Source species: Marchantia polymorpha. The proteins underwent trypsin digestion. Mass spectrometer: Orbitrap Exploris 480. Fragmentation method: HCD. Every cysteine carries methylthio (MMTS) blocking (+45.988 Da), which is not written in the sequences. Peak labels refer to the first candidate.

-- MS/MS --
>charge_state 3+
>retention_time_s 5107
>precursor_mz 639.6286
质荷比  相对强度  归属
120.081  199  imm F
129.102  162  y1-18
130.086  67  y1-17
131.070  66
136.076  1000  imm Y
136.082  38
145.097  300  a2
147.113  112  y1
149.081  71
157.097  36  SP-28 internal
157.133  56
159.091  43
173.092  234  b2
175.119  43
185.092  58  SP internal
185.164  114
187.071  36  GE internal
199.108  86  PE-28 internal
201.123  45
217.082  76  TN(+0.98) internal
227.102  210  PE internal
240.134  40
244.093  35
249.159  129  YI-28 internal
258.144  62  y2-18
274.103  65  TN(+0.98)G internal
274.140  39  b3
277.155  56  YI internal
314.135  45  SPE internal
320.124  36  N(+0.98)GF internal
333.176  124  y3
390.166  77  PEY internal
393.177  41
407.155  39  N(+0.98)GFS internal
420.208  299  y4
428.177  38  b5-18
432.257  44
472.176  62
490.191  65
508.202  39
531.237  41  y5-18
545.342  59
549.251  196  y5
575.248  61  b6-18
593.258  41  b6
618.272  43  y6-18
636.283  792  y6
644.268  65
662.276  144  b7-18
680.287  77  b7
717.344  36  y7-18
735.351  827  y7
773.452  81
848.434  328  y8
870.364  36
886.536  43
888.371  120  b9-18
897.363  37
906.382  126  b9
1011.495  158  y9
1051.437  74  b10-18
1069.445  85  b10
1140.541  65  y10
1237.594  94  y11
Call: TATN(+0.98)GFSPEYIVSESGEK
Estimated confidence: strong, 95%
Elemental formula: C83H125N19O33
Calculated monoisotopic mass: 1915.8687 Da
Precursor mass error: -2.5 ppm
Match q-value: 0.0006
Protein: non-specific serine/threonine protein kinase (AXG93_723s1140, A0A176VD17)
Residues: 50-67
Species: Marchantia polymorpha
Precursor neutral mass: 1915.864 Da
Order not fixed by the main ion series: T1-A2, N4-F6, G16-E17